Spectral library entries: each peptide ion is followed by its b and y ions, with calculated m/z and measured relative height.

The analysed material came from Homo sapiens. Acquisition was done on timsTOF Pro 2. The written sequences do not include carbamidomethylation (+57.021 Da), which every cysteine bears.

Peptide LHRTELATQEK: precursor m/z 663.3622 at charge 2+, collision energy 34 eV
251.150	999	b2
404.214	489	y3
407.251	648	b3
505.262	225	y4
637.342	571	b5
750.426	521	b6
821.463	483	b7
922.510	758	b8
1050.569	450	b9
1075.574	318	y9
1179.612	637	b10

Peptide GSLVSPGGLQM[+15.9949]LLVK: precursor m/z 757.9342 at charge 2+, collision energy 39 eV
747.443	644	y6
896.484	226	b10
1071.623	999	y10
1156.603	892	b12
1158.655	956	y11
1269.687	290	b13
1368.755	902	b14

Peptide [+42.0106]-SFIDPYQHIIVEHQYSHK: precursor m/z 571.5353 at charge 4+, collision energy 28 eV
390.202	376	b3
534.267	709	y4
570.793	999	y9(2+)
627.336	609	y10(2+)
662.326	385	y5
695.865	519	y11(2+)
759.894	519	y12(2+)
765.345	480	b6
799.385	495	y6
841.426	366	y13(2+)
889.952	62	y14(2+)
928.427	623	y7
1027.496	442	y8
1140.580	676	y9

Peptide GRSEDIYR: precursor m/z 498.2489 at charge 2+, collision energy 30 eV
451.266	557	y3
545.231	879	b5
566.293	999	y4
658.315	383	b6
695.336	311	y5
782.368	485	y6
821.379	335	b7

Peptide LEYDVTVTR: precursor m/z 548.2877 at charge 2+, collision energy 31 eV
575.351	359	y5
690.378	999	y6
721.340	572	b6
853.441	526	y7
982.484	252	y8

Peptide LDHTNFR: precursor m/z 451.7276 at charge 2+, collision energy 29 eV
436.230	828	y3
467.225	720	b4
537.278	735	y4
674.337	999	y5
789.364	735	y6

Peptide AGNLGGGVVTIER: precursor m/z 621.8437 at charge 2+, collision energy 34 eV
243.109	386	b3
304.162	298	y2
356.193	267	b4
413.214	207	b5
417.246	287	y3
470.236	171	b6
518.293	389	y4
527.257	224	b7
617.362	494	y5
626.326	138	b8
716.430	394	y6
725.394	128	b9
773.452	719	y7
830.473	775	y8
887.495	999	y9
939.526	151	b11
1000.579	355	y10
1114.621	131	y11
1171.643	109	y12

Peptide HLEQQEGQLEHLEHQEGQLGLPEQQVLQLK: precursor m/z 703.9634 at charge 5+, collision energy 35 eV
251.150	994	b2
260.197	818	y2
388.255	641	y3
428.766	999	y7(2+)
501.340	676	y4
508.251	568	b4
541.814	867	y9(2+)
600.408	891	y5
636.310	274	b5
721.855	446	b12(2+)
728.466	558	y6
765.353	509	b6
775.949	450	y14(2+)
840.470	500	y15(2+)
854.906	935	b14(2+)
856.525	495	y7
950.433	504	b8
983.456	754	b16(2+)
985.568	421	y8
1011.967	925	b17(2+)
1037.550	509	y18(2+)
1075.996	294	b18(2+)
1082.620	284	y9
1161.049	940	b20(2+)
1192.559	401	b10
1217.591	543	b21(2+)
1330.639	240	b23(2+)

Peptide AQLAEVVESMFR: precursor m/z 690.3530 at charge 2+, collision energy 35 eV
313.187	801	b3
322.187	386	y2
384.224	658	b4
513.267	885	b5
540.260	509	y4
612.335	633	b6
669.302	430	y5
768.371	999	y6
867.439	524	y7
996.482	406	y8
1067.519	371	y9
1180.603	752	y10

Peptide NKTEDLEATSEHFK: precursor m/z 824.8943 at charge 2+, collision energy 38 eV
294.181	992	y2
344.193	874	b3
473.235	638	b4
948.442	999	y8
1002.474	83	b9
1061.526	666	y9
1305.596	472	y11
1406.643	666	y12

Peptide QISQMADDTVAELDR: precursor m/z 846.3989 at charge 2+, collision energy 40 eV
290.146	442	y2
403.230	515	y3
588.281	936	b5
603.310	657	y5
659.318	999	b6
702.378	510	y6
803.426	541	y7
918.453	562	y8
990.420	258	b9
1033.480	252	y9
1104.517	520	y10
1235.557	310	y11
1450.648	252	y13

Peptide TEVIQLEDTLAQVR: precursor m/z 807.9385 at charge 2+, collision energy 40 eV
330.166	695	b3
473.283	155	y4
571.309	482	b5
586.367	459	y5
684.393	763	b6
687.415	999	y6
802.442	609	y7
813.435	746	b7
931.484	723	y8
1044.568	264	y9
1172.627	666	y10
1285.711	373	y11

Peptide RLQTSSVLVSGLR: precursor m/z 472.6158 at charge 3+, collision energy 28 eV
270.192	340	b2
345.224	354	y3
398.251	204	b3
432.257	230	y4
499.299	169	b4
531.325	697	y5
586.331	311	b5
644.409	999	y6
673.363	581	b6
743.477	228	y7
772.431	568	b7
885.515	324	b8
1018.589	284	y10

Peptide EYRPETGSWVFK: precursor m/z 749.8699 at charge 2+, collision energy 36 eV
294.181	999	y2
449.214	404	b3
579.329	855	y4
675.310	595	b5
723.382	791	y6
776.357	300	b6
920.411	433	b8
1050.526	312	y9
1106.490	410	b9
1205.559	191	b10
1352.627	531	b11